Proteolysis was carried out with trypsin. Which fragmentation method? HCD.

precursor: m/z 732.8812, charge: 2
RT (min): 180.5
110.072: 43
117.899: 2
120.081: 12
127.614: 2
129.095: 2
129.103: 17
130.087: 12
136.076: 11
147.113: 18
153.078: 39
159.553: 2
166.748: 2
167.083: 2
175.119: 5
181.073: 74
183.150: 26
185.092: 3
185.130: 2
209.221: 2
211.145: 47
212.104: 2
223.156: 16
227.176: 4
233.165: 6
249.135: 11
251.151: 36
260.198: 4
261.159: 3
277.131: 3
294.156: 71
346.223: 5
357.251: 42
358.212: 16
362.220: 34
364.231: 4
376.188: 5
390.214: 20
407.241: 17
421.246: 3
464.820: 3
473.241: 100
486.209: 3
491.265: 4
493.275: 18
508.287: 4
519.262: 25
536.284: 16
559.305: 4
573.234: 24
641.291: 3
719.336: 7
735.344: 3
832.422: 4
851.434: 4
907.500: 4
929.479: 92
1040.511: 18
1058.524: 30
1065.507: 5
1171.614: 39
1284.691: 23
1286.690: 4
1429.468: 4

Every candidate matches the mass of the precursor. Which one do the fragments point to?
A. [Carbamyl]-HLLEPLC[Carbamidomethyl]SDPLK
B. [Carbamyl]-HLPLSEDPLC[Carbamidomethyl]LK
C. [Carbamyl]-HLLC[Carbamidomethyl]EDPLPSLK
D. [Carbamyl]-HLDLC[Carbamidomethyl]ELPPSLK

Best fit: A

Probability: 99%
Identified fragments:
- 110.07: imm. H
- 129.10: y1-18
- 130.09: y1-17
- 147.11: y1
- 153.08: a1
- 181.07: b1
- 183.15: internal-PL-28
- 211.15: internal-PL
- 227.18: internal-LL
- 260.20: y2
- 294.16: b2
- 357.25: y3
- 407.24: b3
- 508.29: a4
- 536.28: b4
- 559.31: y5
- 573.23: internal-PLC[Carbamidomethyl]SD
- 719.34: y6
- 832.42: y7
- 929.48: y8
- 1040.51: y9-18
- 1058.52: y9
- 1171.61: y10
- 1284.69: y11